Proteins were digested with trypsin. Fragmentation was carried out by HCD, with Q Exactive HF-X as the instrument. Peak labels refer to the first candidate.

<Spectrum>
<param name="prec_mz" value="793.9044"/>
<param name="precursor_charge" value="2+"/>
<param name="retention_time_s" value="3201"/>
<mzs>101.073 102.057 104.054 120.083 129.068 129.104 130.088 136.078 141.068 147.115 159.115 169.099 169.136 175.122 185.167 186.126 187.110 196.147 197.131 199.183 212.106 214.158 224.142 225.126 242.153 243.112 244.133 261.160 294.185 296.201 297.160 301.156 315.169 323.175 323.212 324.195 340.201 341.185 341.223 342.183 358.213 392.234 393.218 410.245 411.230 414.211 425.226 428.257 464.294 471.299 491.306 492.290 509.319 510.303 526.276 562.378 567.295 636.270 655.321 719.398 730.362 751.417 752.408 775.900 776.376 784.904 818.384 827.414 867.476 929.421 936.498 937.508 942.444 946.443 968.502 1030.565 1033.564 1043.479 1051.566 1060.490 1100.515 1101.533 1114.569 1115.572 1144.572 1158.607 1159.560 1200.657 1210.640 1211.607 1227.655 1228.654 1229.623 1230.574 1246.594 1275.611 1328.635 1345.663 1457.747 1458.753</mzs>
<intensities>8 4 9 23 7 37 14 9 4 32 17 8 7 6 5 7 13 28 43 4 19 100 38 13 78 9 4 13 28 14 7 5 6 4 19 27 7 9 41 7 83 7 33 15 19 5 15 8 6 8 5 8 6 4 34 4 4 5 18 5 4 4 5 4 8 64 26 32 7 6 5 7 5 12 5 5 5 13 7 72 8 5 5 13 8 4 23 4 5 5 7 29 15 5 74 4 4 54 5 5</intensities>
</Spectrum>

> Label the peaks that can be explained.
a1 = 101.073 | immonium E = 102.057 | immonium M = 104.054 | immonium F = 120.083 | y1-H2O = 129.104 | y1-NH3 = 130.088 | immonium Y = 136.078 | y1 = 147.115 | int. VS-CO = 159.115 | int. VS-H2O = 169.099 | int. VS = 187.110 | a2 = 214.158 | b2-H2O = 224.142 | b2-NH3 = 225.126 | b2 = 242.153 | int. NQ = 243.112 | y2 = 294.185 | int. SVN = 301.156 | b3-H2O = 323.212 | b3-NH3 = 324.195 | b3 = 341.223 | int. VNQ = 342.183 | b4-H2O = 410.245 | b4-NH3 = 411.230 | y3 = 425.226 | b4 = 428.257 | b5-H2O = 509.319 | b5-NH3 = 510.303 | y4 = 526.276 | y5 = 655.321 | b7-H2O = 751.417 | b7-NH3 = 752.408 | precursor-H2O++ = 784.904 | y6 = 818.384 | y7-NH3 = 929.421 | y7 = 946.443 | y8 = 1060.490 | b10-H2O = 1144.572 | y9 = 1159.560 | y10 = 1246.594 | b11-H2O = 1275.611 | y11-NH3 = 1328.635 | y11 = 1345.663 | y12 = 1458.753

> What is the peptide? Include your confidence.
QLVSVNQYETMFK, probable
Looks chimeric with: KGELQYFTFLPNK, 2+, precursor 792.94. Ions: b2 = 186.126 | y2 = 261.160 | b3 = 315.169 | y3 = 358.213 | y4 = 471.299 | b9 = 1114.569 | b10 = 1227.655